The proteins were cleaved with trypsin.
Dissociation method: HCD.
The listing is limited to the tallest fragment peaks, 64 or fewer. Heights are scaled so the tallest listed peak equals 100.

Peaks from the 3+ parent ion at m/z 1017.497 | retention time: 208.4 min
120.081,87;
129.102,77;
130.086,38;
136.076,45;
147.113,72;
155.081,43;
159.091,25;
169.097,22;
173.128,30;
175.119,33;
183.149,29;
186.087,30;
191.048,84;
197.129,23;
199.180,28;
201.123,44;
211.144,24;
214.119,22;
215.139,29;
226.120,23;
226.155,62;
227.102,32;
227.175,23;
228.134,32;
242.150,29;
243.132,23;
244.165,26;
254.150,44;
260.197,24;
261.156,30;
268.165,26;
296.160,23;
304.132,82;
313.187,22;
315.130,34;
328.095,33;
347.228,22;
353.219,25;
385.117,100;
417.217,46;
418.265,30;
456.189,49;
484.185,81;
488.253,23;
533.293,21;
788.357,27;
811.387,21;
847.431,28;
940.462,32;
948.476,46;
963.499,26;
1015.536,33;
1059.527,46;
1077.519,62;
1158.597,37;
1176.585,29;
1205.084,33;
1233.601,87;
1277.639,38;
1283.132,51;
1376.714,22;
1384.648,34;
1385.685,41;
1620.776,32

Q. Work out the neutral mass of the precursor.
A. A neutral mass of 3049.469 Da follows from (m/z − 1.00728) × 3.

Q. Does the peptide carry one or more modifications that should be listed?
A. Yes, as follows: carbamylation on the N-terminus and oxidation on M1.

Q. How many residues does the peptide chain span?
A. It contains 26 residues.

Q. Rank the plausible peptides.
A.
- (+43.01)-M(+15.99)LLADQGQSWKEEVVTVETWQEGSLK, 0.90

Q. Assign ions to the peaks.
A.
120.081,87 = unassigned;
129.102,77 = y1-H2O;
130.086,38 = y1-NH3;
136.076,45 = unassigned;
147.113,72 = y1;
155.081,43 = unassigned;
159.091,25 = W immonium;
169.097,22 = unassigned;
173.128,30 = unassigned;
175.119,33 = unassigned;
183.149,29 = unassigned;
186.087,30 = unassigned;
191.048,84 = b1;
197.129,23 = unassigned;
199.180,28 = unassigned;
201.123,44 = unassigned;
211.144,24 = unassigned;
214.119,22 = unassigned;
215.139,29 = unassigned;
226.120,23 = unassigned;
226.155,62 = unassigned;
227.102,32 = unassigned;
227.175,23 = unassigned;
228.134,32 = unassigned;
242.150,29 = unassigned;
243.132,23 = unassigned;
244.165,26 = unassigned;
254.150,44 = unassigned;
260.197,24 = y2;
261.156,30 = unassigned;
268.165,26 = unassigned;
296.160,23 = unassigned;
304.132,82 = b2;
313.187,22 = unassigned;
315.130,34 = internal-ADQ;
328.095,33 = unassigned;
347.228,22 = y3;
353.219,25 = b3-CH4SO;
385.117,100 = unassigned;
417.217,46 = b3;
418.265,30 = unassigned;
456.189,49 = unassigned;
484.185,81 = unassigned;
488.253,23 = b4;
533.293,21 = y5;
788.357,27 = b7;
811.387,21 = unassigned;
847.431,28 = y7;
940.462,32 = unassigned;
948.476,46 = y8;
963.499,26 = unassigned;
1015.536,33 = unassigned;
1059.527,46 = unassigned;
1077.519,62 = y9;
1158.597,37 = unassigned;
1176.585,29 = y10;
1205.084,33 = unassigned;
1233.601,87 = unassigned;
1277.639,38 = y11;
1283.132,51 = unassigned;
1376.714,22 = y12;
1384.648,34 = unassigned;
1385.685,41 = unassigned;
1620.776,32 = unassigned

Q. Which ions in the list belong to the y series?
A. y1, y2, y3, y5, y7, y8, y9, y10, y11 and y12.

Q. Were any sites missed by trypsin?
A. Yes; the enzyme missed 1, after K11.